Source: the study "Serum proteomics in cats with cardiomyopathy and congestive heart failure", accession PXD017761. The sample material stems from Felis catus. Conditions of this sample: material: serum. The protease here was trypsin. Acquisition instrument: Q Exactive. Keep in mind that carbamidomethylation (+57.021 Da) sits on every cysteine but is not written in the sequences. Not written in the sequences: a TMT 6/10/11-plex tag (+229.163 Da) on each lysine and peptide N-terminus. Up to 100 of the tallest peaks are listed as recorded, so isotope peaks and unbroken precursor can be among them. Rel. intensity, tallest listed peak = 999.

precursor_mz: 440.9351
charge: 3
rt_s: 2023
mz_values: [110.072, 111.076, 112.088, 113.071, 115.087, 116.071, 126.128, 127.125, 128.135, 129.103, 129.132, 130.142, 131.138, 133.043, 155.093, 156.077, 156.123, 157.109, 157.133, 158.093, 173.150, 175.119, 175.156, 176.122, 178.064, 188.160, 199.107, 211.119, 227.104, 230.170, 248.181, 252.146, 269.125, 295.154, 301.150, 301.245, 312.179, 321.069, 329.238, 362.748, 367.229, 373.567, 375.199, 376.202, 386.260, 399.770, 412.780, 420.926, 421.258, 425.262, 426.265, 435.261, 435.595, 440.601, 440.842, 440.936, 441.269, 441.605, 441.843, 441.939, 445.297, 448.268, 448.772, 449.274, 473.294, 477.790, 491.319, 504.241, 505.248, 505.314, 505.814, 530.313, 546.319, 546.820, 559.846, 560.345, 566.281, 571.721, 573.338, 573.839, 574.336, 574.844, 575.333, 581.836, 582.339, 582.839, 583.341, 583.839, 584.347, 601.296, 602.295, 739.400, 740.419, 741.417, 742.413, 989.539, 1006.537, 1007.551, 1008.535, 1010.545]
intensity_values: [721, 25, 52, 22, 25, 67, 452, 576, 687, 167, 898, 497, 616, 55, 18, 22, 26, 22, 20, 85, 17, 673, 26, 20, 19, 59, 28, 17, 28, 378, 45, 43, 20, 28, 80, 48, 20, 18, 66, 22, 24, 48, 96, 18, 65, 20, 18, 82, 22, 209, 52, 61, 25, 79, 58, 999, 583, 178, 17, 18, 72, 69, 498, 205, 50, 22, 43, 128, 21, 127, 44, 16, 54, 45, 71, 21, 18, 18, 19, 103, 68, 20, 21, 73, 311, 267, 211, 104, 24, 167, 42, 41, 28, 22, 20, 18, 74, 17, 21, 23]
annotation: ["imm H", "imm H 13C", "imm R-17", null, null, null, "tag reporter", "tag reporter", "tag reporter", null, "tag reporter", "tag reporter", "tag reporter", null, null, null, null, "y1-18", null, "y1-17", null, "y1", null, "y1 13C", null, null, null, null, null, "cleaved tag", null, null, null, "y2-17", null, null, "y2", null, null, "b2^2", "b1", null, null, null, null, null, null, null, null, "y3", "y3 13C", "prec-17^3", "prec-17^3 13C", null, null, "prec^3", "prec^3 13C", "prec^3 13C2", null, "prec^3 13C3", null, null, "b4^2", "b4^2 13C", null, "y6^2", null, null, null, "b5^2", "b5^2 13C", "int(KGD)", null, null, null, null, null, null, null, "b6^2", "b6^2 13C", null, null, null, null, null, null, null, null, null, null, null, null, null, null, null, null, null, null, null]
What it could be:
  HKGDLHR (confidence 95%)
Formula: C52[13C]8H99N17[15N]2O14 | Calculated monoisotopic mass: 1319.7828 Da | Precursor error: +0.5 ppm | Backbone bonds with an ion: 5 of 6 | Protein match: Complement C5 (C5, A0ABI7X0N2) | Position in protein: 1320-1326 | Taxon: Felis catus | Order not shown by the fragments: G3-D4